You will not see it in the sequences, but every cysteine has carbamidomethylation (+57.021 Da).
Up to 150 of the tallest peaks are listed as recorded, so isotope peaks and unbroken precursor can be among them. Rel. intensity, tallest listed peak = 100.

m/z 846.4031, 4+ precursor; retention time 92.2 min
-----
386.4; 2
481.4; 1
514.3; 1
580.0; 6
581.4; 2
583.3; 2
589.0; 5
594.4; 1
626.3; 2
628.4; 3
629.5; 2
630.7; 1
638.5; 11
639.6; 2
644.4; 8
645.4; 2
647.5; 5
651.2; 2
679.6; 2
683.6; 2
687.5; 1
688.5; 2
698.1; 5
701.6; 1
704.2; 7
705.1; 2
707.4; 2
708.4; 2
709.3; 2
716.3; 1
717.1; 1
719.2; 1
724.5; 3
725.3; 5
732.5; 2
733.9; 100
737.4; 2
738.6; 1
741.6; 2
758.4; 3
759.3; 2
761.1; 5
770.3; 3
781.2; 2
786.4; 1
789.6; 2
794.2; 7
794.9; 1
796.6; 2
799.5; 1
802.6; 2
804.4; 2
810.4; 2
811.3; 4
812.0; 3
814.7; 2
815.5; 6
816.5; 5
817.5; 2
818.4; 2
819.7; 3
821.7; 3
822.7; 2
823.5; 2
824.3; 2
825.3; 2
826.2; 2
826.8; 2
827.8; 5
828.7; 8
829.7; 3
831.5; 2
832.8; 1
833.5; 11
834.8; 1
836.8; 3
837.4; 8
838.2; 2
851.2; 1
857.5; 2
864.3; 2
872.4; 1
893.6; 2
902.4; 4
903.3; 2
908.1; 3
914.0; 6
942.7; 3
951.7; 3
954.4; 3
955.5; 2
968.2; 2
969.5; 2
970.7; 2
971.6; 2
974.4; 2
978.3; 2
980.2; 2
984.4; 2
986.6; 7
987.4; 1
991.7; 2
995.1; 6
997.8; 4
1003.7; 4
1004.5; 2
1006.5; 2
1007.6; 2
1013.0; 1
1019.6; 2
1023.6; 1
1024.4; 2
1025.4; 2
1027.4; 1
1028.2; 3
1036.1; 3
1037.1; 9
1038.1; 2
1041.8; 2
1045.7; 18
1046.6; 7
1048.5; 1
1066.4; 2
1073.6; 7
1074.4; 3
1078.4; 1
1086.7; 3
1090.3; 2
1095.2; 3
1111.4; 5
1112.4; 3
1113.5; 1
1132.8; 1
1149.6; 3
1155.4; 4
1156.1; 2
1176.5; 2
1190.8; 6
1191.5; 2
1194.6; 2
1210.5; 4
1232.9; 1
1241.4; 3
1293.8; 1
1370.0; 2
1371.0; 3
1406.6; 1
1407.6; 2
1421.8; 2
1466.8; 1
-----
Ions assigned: 638.5 = b11-H2O²⁺, 644.4 = y6, 645.4 = y6 isotope, 758.4 = y7, 759.3 = y7 isotope, 815.5 = y8, 995.1 = y19²⁺, 1045.7 = y20²⁺, 1095.2 = y21²⁺, 1190.8 = b21²⁺
Suggested sequence: RFVIYDPDSTVTSDDSHPLYATSGNPTANNK [confident]
Formula: C146H220N40O53
Intensity explained: 12%
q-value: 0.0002
Source protein: Receptor protein-tyrosine kinase (A0A8W8M852)
Location: 447-477
Organism: Magallana gigas
Residues whose order the peaks leave open: R1-T10, S13-A21, T22-S23, P26-K31

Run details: Species of origin: Magallana gigas. The sample: material: gill mitochondria; extract: phosphoprotein-enriched mitochondrial proteins. Peptides were generated by digestion with trypsin. Ions fragmented via CID. Expect fragment mass errors of up to 0.5 m/z.